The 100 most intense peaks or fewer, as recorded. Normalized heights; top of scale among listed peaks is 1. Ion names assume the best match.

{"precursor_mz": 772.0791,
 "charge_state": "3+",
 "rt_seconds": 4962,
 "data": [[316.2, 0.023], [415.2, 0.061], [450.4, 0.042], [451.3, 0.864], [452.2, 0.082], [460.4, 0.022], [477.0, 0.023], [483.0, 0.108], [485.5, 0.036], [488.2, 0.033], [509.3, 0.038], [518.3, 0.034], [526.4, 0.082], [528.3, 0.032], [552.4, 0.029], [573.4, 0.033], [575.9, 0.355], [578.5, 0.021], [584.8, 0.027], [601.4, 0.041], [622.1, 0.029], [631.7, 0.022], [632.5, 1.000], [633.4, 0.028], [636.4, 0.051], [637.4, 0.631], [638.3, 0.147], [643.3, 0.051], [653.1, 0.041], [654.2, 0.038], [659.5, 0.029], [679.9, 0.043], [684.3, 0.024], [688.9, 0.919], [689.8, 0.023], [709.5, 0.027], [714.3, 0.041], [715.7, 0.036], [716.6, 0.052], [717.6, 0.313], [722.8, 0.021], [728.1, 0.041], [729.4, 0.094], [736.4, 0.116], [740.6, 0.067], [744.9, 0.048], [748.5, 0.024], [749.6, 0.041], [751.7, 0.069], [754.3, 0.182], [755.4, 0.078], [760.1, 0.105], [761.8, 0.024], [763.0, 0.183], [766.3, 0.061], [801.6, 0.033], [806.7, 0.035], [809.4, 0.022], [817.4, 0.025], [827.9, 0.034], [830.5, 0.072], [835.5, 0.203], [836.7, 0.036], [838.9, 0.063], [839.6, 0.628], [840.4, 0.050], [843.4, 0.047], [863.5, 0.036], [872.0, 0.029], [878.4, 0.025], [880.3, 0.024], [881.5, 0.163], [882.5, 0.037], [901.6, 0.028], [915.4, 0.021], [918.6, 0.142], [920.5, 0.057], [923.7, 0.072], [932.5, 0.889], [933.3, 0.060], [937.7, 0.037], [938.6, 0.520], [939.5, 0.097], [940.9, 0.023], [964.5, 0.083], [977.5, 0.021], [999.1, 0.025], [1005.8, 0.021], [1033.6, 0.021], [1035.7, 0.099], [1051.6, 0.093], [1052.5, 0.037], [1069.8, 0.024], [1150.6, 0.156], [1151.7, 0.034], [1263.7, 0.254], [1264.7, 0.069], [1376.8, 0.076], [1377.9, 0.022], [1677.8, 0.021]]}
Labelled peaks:
451.3 → y1
483.0 → b6++
509.3 → b2
518.3 → b7++
526.4 → y6++
575.9 → b8++
632.5 → b9++
637.4 → y2
638.3 → y2 13C
688.9 → b10++
717.6 → b11++
736.4 → b4
748.5 → y3-H2O
835.5 → b5
836.7 → b5 13C
839.6 → b13++ or y12++
863.5 → y4-H2O
881.5 → y4
882.5 → y4 13C
920.5 → y5-H2O
938.6 → y5
939.5 → y5 13C
964.5 → b6
1033.6 → y6-H2O
1035.7 → b7
1051.6 → y6
1052.5 → y6 13C
1150.6 → b8
1151.7 → b8 13C
1263.7 → b9
1264.7 → b9 13C
1376.8 → b10
1377.9 → b10 13C
Ranking:
1. [TMTpro]-M[Oxidation]GQVVEADILGDEWK[TMTpro]	99%
PTMs: a TMTpro tag on the N-terminus, oxidation on M1 and a TMTpro tag on K15 | Precursor mass error: -0.7 ppm | Intensity explained: 65% | Bonds covered: 11 of 14 | Neutral mass: 2313.215 Da | Residues the ladder does not order: M1-G2, Q3-V4, D12-E13

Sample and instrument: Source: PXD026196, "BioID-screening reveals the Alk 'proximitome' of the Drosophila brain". Organism(s): Drosophila melanogaster. Digestion protease: trypsin. Fragmentation by CID; spectra measured on Orbitrap Fusion Lumos. Fragment m/z values are accurate only to about 0.5.